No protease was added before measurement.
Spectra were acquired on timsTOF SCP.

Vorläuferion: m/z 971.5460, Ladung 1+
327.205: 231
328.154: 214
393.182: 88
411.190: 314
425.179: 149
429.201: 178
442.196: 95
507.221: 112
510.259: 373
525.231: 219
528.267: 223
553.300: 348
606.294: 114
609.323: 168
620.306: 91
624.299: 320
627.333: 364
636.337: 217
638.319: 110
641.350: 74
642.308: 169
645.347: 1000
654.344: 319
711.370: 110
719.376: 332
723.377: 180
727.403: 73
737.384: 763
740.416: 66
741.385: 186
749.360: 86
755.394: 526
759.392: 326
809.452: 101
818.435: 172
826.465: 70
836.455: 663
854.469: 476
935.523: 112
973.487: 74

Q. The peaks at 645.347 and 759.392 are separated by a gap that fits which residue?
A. Subtraction gives 114.045, which matches the residue mass of asparagine (N) (114.043).

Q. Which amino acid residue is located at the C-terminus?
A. V = valine.

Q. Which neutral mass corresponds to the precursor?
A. It is 970.539 Da, since (m/z − 1.00728) × 1 gives that value.

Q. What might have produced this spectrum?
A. {"VLNPETTVV": "high"}

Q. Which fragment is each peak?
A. 327.21 [b3+] | 328.15 [int PET] | 429.20 [int PETT] | 442.20 [int NPET] | 528.27 [int PETTV] | 553.30 [b5+] | 627.33 [y6-H2O+] | 636.34 [b6-H2O+] | 645.35 [y6+] | 654.34 [b6+] | 727.40 [a7+] | 737.38 [b7-H2O+] | 741.39 [y7-H2O+] | 755.39 [b7+] | 759.39 [y7+] | 826.47 [a8+] | 836.46 [b8-H2O+] | 854.47 [b8+]

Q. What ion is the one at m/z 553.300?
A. m/z 553.300 = b5+; the first 5 residues (VLNPE), charge 1+.

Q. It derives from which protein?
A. Bifunctional 3'-phosphoadenosine 5'-phosphosulfate synthase 1 (PAPSS1, O43252), residues 480 to 488.